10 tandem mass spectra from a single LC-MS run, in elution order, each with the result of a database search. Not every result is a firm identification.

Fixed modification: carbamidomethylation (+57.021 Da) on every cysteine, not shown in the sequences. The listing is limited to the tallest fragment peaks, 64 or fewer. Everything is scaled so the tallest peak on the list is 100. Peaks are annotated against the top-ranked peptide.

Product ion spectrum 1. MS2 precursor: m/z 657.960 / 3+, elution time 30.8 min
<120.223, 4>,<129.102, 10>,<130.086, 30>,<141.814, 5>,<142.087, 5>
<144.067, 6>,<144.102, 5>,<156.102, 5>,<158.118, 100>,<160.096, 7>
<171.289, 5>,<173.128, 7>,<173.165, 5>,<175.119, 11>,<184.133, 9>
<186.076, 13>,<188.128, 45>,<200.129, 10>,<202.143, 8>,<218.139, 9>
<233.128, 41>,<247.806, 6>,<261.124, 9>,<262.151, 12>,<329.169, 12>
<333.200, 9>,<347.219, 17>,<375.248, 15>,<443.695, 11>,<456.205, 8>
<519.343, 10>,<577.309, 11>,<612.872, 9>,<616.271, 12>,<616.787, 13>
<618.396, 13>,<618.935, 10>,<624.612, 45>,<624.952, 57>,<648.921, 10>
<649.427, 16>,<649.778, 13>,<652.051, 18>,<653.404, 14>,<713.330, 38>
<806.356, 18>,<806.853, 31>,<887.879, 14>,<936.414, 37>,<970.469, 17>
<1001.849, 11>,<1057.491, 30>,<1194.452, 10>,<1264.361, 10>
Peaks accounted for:
mz,ion
175.119,y1 +R
262.151,y2 +S
713.330,y6
970.469,y9 +SGL
1057.491,y10 +S
806.356,y16^2+
887.879,y17^2+ +Y
936.414,y18^2+ +P
624.612,y18^3+
649.778,b14-H2O^2+
624.952,y18^3+ isotope
806.853,y16^2+ isotope
Peptide: [+43.0058]-GPYESGSGHSSGLGHQESR (highly likely)

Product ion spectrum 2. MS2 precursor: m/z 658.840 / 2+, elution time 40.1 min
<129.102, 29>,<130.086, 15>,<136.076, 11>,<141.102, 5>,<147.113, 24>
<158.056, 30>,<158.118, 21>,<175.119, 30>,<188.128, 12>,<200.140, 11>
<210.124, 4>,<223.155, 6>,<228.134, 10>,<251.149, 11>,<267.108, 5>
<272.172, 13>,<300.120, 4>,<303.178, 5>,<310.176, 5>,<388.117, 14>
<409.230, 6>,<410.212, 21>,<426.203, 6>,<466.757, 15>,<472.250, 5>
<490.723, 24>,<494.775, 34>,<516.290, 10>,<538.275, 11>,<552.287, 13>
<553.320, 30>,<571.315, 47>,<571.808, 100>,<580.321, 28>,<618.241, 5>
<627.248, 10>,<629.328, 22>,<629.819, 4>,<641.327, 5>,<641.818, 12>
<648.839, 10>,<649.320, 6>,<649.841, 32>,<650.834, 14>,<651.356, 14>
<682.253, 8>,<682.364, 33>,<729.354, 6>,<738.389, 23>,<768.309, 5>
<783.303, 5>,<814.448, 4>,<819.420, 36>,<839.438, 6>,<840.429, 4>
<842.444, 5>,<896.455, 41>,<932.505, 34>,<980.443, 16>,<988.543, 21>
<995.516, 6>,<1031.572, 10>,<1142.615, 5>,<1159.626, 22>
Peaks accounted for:
mz,ion
175.119,y1 +R
303.178,y2 +Q
553.320,y4 +HI
682.364,y5 +E
819.420,y6 +H
410.212,y6^2+
932.505,y7 +L
466.757,y7^2+
1031.572,y8 +V
516.290,y8^2+
1159.626,y9 +Q
580.321,y9^2+
1142.615,y9-NH3
571.315,y9-H2O^2+
571.808,y9-NH3^2+
200.140,internal QV-CO
223.155,internal LH-CO
228.134,internal QV
251.149,internal LH
267.108,internal HE
Peptide: [+42.0106]-DQVLHEHIQR (almost certain)

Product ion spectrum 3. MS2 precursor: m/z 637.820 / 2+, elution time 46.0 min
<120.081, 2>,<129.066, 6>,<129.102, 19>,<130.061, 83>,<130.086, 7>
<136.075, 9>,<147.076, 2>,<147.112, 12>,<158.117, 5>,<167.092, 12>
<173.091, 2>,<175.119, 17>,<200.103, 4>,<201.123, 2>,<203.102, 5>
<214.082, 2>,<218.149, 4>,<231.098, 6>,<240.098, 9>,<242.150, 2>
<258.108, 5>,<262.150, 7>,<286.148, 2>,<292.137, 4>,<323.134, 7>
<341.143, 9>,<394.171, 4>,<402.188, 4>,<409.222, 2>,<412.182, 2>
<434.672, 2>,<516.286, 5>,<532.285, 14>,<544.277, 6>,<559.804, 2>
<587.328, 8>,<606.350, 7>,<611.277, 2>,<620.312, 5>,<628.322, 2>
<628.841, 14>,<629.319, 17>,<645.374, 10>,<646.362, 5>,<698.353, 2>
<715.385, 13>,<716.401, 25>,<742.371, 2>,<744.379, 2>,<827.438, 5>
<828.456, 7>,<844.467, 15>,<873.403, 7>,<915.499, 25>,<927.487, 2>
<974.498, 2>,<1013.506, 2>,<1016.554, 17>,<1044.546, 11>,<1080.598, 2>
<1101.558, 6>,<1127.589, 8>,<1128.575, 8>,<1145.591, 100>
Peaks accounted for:
mz,ion
175.119,y1 +R
532.285,y5
645.374,y6 +I
716.401,y7 +A
844.467,y8 +Q
915.499,y9 +A
1016.554,y10 +T
258.108,b2 +EQ
742.371,b7
827.438,y8-NH3
1127.589,y11-NH3
240.098,b2-H2O
341.143,b3-H2O
412.182,b4-H2O
611.277,b6-H2O
628.322,prec-H2O^2+
Peptide: EQTAQAIANTAR as its M+1 isotope (highly likely)

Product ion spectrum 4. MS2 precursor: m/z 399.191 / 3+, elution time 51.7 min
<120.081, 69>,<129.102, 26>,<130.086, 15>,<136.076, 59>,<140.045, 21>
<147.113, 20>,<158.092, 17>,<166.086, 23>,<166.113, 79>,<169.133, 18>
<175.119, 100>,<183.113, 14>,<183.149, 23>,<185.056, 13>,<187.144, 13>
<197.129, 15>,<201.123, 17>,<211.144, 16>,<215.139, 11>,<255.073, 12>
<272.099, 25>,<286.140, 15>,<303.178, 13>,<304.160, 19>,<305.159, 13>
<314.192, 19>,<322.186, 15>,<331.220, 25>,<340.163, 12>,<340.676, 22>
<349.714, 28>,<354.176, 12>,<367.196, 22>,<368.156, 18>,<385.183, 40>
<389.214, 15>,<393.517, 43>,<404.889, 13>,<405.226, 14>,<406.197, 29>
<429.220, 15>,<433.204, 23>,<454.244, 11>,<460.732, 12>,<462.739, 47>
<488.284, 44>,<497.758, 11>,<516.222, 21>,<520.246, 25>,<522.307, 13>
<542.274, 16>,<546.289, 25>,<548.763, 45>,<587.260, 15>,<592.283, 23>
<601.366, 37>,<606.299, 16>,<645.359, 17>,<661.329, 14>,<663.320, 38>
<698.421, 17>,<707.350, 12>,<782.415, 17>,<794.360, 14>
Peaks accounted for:
mz,ion
175.119,y1 +R
331.220,y2 +R
166.113,y2^2+
305.159,y4^2+ +YD
340.676,y5^2+ +A
406.197,y6^2+ +M
462.739,y7^2+ +L
548.763,y9^2+ +GD
158.092,y1-NH3
314.192,y2-NH3
429.220,y3-NH3
592.283,y4-NH3
663.320,y5-NH3
794.360,y6-NH3
393.517,prec-NH3^3+
286.140,internal GDL
136.076,immonium Y
Peptide: [+42.0106]-GGDLMAYDRR (highly likely)

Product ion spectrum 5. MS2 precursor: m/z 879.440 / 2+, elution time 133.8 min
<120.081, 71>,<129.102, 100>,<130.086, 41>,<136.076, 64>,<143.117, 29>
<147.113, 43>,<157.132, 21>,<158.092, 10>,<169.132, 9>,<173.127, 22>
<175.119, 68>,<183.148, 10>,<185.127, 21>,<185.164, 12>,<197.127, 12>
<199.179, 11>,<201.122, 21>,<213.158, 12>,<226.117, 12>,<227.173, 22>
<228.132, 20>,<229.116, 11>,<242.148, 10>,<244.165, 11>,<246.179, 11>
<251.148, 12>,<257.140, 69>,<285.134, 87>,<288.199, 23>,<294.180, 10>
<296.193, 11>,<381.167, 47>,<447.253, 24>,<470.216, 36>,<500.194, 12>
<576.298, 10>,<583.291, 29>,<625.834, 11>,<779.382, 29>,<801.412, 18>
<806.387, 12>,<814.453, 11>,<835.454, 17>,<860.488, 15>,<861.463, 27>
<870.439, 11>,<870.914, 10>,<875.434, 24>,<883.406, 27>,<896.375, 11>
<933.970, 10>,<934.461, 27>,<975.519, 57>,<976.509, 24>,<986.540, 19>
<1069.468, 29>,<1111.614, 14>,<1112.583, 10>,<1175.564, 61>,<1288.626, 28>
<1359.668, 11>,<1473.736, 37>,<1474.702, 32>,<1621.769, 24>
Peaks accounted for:
mz,ion
147.113,y1 +K
246.179,y2 +V
447.253,y4 +NS
576.298,y5 +Q[+0.9840]
875.434,y8 +GEL
1175.564,y11 +GGW
1288.626,y12 +L
1359.668,y13 +A
1473.736,y14 +N
285.134,b2 +HF
470.216,b4 +NA
583.291,b5 +L
883.406,b8 +GGW
1069.468,b10 +GE
806.387,b15^2+
129.102,y1-H2O
130.086,y1-NH3
801.412,y7-NH3
381.167,b3-H2O
257.140,a2
870.439,prec-H2O^2+
870.914,prec-NH3^2+
157.132,internal AL-CO
185.127,internal AL
228.132,internal LGG
242.148,internal ALG
120.081,immonium F
Peptide: HFNALGGWGELQ[+0.9840]NSVK (highly likely)

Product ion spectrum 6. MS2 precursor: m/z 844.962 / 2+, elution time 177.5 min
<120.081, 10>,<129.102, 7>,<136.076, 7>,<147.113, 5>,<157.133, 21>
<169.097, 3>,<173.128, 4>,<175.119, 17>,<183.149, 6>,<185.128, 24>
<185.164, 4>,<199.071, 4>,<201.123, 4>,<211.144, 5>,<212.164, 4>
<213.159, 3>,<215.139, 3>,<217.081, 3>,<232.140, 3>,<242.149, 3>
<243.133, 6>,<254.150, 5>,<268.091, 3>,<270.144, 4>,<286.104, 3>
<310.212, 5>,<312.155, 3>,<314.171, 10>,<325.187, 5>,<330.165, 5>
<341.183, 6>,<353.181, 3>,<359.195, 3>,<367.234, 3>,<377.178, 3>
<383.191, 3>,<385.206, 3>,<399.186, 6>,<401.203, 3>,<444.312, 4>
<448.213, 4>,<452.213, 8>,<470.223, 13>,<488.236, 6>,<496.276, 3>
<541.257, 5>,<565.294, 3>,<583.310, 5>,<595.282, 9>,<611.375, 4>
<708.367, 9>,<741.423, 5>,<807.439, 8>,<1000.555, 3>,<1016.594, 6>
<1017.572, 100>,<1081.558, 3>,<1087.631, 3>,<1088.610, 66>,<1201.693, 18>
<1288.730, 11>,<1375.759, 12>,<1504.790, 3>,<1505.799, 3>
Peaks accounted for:
mz,ion
175.119,y1 +R
377.178,y3 +SN[+0.9840]
448.213,y4 +A
595.282,y5 +F
708.367,y6 +I
807.439,y7 +V
1017.572,y9 +PI
1088.610,y10 +A
1201.693,y11 +I
1288.730,y12 +S
1375.759,y13 +S
1504.790,y14 +E
185.128,b2 +AL
314.171,b3 +E
401.203,b4 +S
488.236,b5 +S
1000.555,y9-NH3
383.191,b4-H2O
470.223,b5-H2O
583.310,b6-H2O
157.133,a2
169.097,internal AP
173.128,internal SI-CO
183.149,internal PI-CO
185.164,internal IV-CO
199.071,internal ES-H2O
201.123,internal SI
211.144,internal PI
213.159,internal IV
215.139,internal LE-CO
217.081,internal ES
243.133,internal LE
310.212,internal PIV
312.155,internal LES-H2O
330.165,internal LES
359.195,internal SSIA
120.081,immonium F
1505.799,y14 isotope
Peptide: ALESSIAPIVIFASN[+0.9840]R (almost certain)

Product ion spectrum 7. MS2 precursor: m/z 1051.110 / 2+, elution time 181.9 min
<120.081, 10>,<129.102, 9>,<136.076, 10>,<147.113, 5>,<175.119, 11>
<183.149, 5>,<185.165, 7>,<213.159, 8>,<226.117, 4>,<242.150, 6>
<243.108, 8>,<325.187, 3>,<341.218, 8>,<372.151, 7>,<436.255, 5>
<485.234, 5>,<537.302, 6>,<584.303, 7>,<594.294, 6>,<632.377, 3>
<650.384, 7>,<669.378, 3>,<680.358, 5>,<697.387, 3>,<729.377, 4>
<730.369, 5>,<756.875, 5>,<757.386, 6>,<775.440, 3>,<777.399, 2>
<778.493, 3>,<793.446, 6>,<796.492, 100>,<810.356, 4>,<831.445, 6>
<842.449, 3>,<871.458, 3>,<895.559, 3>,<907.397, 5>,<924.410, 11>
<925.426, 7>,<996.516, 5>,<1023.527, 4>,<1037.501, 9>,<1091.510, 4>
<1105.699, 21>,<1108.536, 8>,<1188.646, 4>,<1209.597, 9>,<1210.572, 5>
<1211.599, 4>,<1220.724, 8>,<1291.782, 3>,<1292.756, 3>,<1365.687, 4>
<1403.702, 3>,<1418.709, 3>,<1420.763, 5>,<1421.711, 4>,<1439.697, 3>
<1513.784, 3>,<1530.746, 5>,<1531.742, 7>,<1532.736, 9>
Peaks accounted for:
mz,ion
147.113,y1 +K
796.492,y7
895.559,y8 +V
1105.699,y10 +PL
1220.724,y11 +D
213.159,b2 +LV
584.303,b5 +N[+0.9840]QQ
697.387,b6 +L
129.102,y1-H2O
680.358,b6-NH3
793.446,b7-NH3
185.165,a2
372.151,internal N[+0.9840]QQ
436.255,internal PPQL
485.234,internal N[+0.9840]QQL
537.302,internal PPQLT
632.377,internal PLVPPQ
650.384,internal PPQLTI
Peptide: LVN[+0.9840]QQLLADPLVPPQLTIK (about even) / LVNQ[+0.9840]QLLADPLVPPQLTIK (less likely) / LVNQQ[+0.9840]LLADPLVPPQLTIK (less likely)
Localization is not certain.

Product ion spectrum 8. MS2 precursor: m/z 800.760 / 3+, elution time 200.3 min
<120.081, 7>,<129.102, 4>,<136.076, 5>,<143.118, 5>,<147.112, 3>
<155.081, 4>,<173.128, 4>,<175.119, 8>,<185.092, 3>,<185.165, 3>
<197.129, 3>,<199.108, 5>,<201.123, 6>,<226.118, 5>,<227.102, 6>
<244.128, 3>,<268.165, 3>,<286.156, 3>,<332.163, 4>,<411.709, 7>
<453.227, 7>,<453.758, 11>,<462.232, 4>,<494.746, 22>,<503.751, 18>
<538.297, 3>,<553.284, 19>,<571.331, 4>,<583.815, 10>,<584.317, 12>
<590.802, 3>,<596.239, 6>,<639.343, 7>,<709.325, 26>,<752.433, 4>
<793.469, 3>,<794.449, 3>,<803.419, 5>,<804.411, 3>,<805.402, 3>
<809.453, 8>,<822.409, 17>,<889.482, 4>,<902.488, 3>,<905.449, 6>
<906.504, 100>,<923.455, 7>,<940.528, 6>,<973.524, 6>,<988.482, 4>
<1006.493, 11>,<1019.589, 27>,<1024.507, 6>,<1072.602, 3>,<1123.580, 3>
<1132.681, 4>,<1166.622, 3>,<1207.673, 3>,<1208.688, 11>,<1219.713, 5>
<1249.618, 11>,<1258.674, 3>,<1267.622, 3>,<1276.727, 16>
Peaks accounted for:
mz,ion
175.119,y1 +R
538.297,y4 +YSL
639.343,y5 +T
752.433,y6 +I
809.453,y7 +G
906.504,y8 +P
453.758,y8^2+
1019.589,y9 +L
1132.681,y10 +L
1219.713,y11 +S
1276.727,y12 +G
596.239,b6
709.325,b7 +L
822.409,b8 +L
411.709,b8^2+
923.455,b9 +T
462.232,b9^2+
1024.507,b10 +T
1123.580,b11 +V
590.802,b12^2+ +G
1267.622,b13 +S
889.482,y8-NH3
804.411,b8-H2O
905.449,b9-H2O
453.227,b9-H2O^2+
1006.493,b10-H2O
503.751,b10-H2O^2+
553.284,b11-H2O^2+
1249.618,b13-H2O
155.081,internal PG
173.128,internal TV-CO
201.123,internal TV
226.118,internal VGS-H2O
244.128,internal VGS
268.165,internal LPG
136.076,immonium Y
Peptide: HNTDAGLLTTVGSLLPGITYSLR as its M+1 isotope (highly likely)

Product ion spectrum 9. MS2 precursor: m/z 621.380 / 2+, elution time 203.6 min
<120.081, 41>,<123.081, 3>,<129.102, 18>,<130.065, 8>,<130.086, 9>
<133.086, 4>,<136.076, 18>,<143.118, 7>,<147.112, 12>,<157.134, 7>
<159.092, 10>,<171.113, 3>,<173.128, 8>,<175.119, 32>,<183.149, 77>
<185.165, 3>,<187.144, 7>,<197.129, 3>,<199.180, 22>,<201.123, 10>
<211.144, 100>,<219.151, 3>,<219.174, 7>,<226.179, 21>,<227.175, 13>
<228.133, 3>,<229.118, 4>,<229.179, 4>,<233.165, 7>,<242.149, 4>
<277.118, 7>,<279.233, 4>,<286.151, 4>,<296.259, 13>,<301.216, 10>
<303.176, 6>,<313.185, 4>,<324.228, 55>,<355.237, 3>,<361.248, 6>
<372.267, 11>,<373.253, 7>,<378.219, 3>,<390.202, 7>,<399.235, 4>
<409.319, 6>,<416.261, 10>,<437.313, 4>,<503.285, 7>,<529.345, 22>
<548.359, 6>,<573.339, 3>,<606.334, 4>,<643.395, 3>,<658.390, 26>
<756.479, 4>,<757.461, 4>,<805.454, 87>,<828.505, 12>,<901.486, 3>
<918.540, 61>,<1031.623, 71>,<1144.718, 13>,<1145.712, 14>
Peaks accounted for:
mz,ion
175.119,y1 +R
303.176,y2 +Q
416.261,y3 +L
529.345,y4 +I
658.390,y5 +E
805.454,y6 +F
918.540,y7 +I
1031.623,y8 +L
1144.718,y9 +L
211.144,b2 +PL
324.228,b3 +L
437.313,b4 +I
286.151,y2-NH3
399.235,y3-NH3
183.149,a2
409.319,a4
199.180,internal LL-CO
227.175,internal LL
242.149,internal LQ
277.118,internal FE
355.237,internal ILQ
390.202,internal IFE
503.285,internal LIFE
120.081,immonium F
1145.712,y9 isotope
Peptide: PLLIFEILQR (almost certain)

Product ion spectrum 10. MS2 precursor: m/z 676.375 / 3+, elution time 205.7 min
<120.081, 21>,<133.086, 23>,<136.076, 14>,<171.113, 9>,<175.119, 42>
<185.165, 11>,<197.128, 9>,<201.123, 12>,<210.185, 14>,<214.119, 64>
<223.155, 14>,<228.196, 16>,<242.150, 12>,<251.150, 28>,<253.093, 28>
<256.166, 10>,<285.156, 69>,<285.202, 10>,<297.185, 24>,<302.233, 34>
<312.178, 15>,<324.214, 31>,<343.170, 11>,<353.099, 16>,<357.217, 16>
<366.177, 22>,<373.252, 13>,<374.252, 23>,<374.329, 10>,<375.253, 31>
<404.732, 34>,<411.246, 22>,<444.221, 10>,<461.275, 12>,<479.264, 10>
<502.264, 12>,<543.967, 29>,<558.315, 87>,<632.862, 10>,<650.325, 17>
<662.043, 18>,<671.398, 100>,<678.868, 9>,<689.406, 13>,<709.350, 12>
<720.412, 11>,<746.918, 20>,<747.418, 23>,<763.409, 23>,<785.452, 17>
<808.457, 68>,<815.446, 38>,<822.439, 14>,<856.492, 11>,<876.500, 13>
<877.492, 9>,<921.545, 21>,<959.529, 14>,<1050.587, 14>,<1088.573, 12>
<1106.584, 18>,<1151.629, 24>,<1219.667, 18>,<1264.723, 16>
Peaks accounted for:
mz,ion
175.119,y1 +R
312.178,y2 +H
411.246,y3 +V
558.315,y4 +F
671.398,y5 +L
808.457,y6 +H
404.732,y6^2+
921.545,y7 +I
461.275,y7^2+
1050.587,y8 +E
1151.629,y9 +T
1264.723,y10 +L
632.862,y10^2+
689.406,y11^2+ +I
746.918,y12^2+ +D
815.446,y13^2+ +H
214.119,b2 +[+43.0058]-GL
285.156,b3 +A
650.325,b6 +LHD
763.409,b7 +I
876.500,b8 +L
1106.584,b10 +TE
1219.667,b11 +I
678.868,b12^2+ +H
959.529,b9-H2O
1088.573,b10-H2O
223.155,internal LH-CO
251.150,internal LH
253.093,internal HD
366.177,internal LHD
479.264,internal LHDI
120.081,immonium F
747.418,y12^2+ isotope
Peptide: [+43.0058]-GLALHDILTEIHLFVHR (almost certain)

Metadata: The sample derives from Homo sapiens. Experimental condition: run type: fraction series; strain: HEK293; material: cells; dose: 250 µg peptide; fraction: 05. Enzyme used for proteolysis: trypsin. Spectra were acquired by HCD fragmentation.